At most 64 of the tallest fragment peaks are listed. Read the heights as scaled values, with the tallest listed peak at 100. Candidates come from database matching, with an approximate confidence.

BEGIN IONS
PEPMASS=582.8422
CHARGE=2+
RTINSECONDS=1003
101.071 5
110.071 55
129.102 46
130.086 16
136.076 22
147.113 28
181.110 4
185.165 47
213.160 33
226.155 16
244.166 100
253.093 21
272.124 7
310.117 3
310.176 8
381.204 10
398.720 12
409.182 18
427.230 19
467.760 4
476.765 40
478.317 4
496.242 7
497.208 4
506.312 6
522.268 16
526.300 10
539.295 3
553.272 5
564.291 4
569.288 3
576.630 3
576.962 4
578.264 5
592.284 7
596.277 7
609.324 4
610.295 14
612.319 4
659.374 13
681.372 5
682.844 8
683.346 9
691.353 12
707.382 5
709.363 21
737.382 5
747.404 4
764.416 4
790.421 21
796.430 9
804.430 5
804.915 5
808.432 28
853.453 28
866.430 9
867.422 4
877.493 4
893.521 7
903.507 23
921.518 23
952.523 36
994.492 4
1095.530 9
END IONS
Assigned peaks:
| m/z | ion |
|---|---|
| 110.07 | immonium H |
| 129.10 | y1-18 |
| 130.09 | y1-17 |
| 147.11 | y1 |
| 185.17 | a2 |
| 213.16 | b2 |
| 226.16 | y2-18 |
| 244.17 | y2 |
| 398.72 | y7^2 |
| 427.23 | y8^2 |
| 467.76 | y9-18^2 |
| 476.77 | y9^2 |
| 478.32 | a5 |
| 506.31 | b5 |
| 526.30 | y10^2 |
| 659.37 | y6 |
| 707.38 | b7 |
| 790.42 | b8-18 |
| 796.43 | y7 |
| 808.43 | b8 |
| 853.45 | y8 |
| 893.52 | a9 |
| 903.51 | b9-18 |
| 921.52 | b9 |
| 952.52 | y9 |
Candidate: LVVGHSNTIPK
Certainty: 0.99
Other contenders: n/a
Mods: none; Elemental formula: C52H89N15O15; Error: +3.1 ppm; Protein's organism: Cellulophaga lytica; Measured neutral mass: 1163.670 Da; Specificity: one end was not made by the enzyme; Order not shown by the fragments: S6-N7

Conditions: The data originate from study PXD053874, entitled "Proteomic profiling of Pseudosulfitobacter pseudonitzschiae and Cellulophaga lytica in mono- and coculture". Species in the dataset: Cellulophaga lytica and Pseudosulfitobacter pseudonitzschiae. Recorded for this sample: material: cells from agar colonies; medium: RMAR agar (1.2% agar). The protein sample was treated with trypsin for digestion. The measurements used Orbitrap Exploris 480 as the mass spectrometer and HCD for fragmentation.